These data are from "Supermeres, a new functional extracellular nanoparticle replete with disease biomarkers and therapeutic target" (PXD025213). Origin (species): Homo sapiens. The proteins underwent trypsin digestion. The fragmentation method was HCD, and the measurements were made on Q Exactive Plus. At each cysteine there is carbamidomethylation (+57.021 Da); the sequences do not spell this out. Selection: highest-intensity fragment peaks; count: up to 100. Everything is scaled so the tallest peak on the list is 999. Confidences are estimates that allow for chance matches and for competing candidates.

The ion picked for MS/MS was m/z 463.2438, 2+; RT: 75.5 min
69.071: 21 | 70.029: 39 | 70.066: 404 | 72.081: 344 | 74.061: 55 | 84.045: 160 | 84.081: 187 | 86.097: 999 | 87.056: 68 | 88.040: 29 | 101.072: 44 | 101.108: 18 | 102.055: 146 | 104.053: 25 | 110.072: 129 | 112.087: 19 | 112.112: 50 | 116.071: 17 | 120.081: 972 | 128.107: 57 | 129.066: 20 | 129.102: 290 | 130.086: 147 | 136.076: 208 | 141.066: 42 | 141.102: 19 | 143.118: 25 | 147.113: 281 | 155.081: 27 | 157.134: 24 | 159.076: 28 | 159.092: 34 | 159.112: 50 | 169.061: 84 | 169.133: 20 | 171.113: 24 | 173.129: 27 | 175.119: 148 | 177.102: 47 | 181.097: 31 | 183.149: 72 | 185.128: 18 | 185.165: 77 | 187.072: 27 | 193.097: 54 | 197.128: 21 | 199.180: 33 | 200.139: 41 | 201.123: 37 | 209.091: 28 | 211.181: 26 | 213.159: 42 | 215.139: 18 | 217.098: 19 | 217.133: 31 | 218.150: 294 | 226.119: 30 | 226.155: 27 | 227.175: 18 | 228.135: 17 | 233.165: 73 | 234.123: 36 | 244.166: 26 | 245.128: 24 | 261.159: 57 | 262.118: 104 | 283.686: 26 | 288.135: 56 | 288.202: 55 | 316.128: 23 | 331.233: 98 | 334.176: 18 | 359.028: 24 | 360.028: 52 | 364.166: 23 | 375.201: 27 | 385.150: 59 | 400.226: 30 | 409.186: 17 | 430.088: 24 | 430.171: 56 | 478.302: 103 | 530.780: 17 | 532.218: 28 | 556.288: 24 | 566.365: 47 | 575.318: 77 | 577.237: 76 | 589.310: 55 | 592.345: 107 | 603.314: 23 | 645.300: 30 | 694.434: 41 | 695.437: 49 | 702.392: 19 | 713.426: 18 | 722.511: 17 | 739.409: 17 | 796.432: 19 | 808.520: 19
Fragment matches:
147.11,y(1)
218.15,y(2)
331.23,y(3)
478.30,y(4)
592.35,y(5)
739.41,y(6)
796.43,y(7)
187.07,b(2)
129.10,y(1)-H2O
130.09,y(1)-NH3
200.14,y(2)-H2O
201.12,y(2)-NH3
575.32,y(5)-NH3
169.06,b(2)-H2O
316.13,b(3)-H2O
430.17,b(4)-H2O
577.24,b(5)-H2O
102.06,a(1)
159.08,a(2)
157.13,internal LA-CO
185.13,internal LA
233.17,internal FL-CO
234.12,internal FN-CO
261.16,internal FL
262.12,internal FN
375.20,internal NFL
409.19,internal FNF
84.05,immonium E-H2O
84.08,immonium K-NH3
86.10,immonium L/I
87.06,immonium N
101.11,immonium K
120.08,immonium F
Proposed sequence: EGFNFLAK
Confidence in the match: 99%
Modified residues: none | Theoretical neutral mass: 924.4705 Da | Precursor mass error: +2.7 ppm | Cleavages seen: 7 of 7 | Organism: Homo sapiens | Order not shown by the fragments: none